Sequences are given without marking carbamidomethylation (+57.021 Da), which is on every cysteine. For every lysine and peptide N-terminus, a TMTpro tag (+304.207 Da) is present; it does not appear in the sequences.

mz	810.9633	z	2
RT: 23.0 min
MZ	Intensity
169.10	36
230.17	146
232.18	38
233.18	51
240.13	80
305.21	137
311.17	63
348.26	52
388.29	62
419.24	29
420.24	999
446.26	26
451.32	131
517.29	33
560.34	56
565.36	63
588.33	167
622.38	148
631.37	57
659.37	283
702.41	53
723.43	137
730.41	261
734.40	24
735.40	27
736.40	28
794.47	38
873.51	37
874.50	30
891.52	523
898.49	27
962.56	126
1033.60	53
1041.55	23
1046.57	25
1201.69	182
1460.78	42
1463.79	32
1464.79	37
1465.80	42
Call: DPAAAPATGNK
P(correct): 99%
Theoretical neutral mass: 1619.9128 Da; Precursor mass error: -0.5 ppm; Explained intensity: 85%; Bonds covered: 10 of 10; Species: Rattus norvegicus; Stretches of unproven order: none
Annotation: y1 (451.32); y2 (565.36); y3 (622.38); y4 (723.43); y5 (794.47); y6 (891.52); y6^2 (446.26); y7 (962.56); y8 (1033.60); y10 (1201.69); b1 (420.24); b2 (517.29); b3 (588.33); b4 (659.37); b5 (730.41); b7 (898.49); y6-H2O (873.51); y6-NH3 (874.50); a3 (560.34); a4 (631.37); a5 (702.41); int PA (169.10); int PAA (240.13); int PAAA (311.17); whole tag (305.21)

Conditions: Sample: Rattus norvegicus. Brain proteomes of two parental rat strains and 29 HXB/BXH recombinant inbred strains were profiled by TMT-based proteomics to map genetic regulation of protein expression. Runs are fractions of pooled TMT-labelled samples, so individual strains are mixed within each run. Experimental condition: material: whole brain. Digestion of the proteins employed trypsin. Instrument: Orbitrap Fusion (fragmentation by HCD).